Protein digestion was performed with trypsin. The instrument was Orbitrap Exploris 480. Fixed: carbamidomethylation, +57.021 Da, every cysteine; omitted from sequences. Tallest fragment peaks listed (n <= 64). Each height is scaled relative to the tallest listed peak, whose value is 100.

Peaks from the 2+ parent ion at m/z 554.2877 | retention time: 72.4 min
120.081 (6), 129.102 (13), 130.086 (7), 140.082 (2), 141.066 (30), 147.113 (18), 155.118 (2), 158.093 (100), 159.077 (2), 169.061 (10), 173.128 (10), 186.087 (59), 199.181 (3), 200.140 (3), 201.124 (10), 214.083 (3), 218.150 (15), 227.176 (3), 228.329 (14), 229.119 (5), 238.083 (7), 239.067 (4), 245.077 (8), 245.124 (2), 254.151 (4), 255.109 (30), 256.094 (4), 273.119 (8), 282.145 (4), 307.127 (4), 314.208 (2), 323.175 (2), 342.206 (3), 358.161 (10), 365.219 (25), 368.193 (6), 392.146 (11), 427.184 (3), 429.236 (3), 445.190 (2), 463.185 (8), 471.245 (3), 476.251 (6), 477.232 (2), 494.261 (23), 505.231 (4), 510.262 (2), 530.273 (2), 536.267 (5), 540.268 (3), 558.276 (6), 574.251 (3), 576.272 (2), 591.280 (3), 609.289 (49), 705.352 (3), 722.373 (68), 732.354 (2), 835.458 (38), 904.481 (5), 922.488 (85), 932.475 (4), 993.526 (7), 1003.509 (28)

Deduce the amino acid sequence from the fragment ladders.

Neutral mass 1106.561 Da (precursor m/z 554.2877, 2+).

y ladder (C-terminus first), start = water + proton (19.018):
y1 147.113: +128.095 = K
y2 218.150: +71.037 = A
y3 365.219: +147.069 = F
y4 494.261: +129.042 = E
y5 609.289: +115.028 = D
y6 722.373: +113.084 = L/I
y7 835.458: +113.085 = L/I
y8 922.488: +87.030 = S
y9 993.526: +71.038 = A
From the end of the y ladder to the whole peptide (MH+): 114.04 = N

Here is the b series, read from the N-terminus and starting from a proton (1.007):
b2 186.087: +185.080 = a gap that fits A + N, or G + Q (order open)
b3 273.119: +87.032 = S

NASLIDEFAK matches; calculated mass 1106.561 Da. Telling L from I takes more than these masses.

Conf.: 99%
Marked peaks:
147.113: y1
218.150: y2
365.219: y3
494.261: y4
609.289: y5
722.373: y6
835.458: y7
922.488: y8
993.526: y9
186.087: b2
273.119: b3
129.102: y1-H2O
130.086: y1-NH3
200.140: y2-H2O
201.124: y2-NH3
476.251: y4-H2O
477.232: y4-NH3
591.280: y5-H2O
705.352: y6-NH3
904.481: y8-H2O
169.061: b2-NH3
255.109: b3-H2O
256.094: b3-NH3
368.193: b4-H2O
158.093: a2
245.124: a3
141.066: int(AS-H2O)
159.077: int(AS)
199.181: int(LI-CO)
227.176: int(LI)
229.119: int(ID)
245.077: int(DE)
314.208: int(SLI)
358.161: int(IDE)
392.146: int(DEF)
429.236: int(SLID)
463.185: int(DEFA)
471.245: int(LIDE)
505.231: int(IDEF)
120.081: F immonium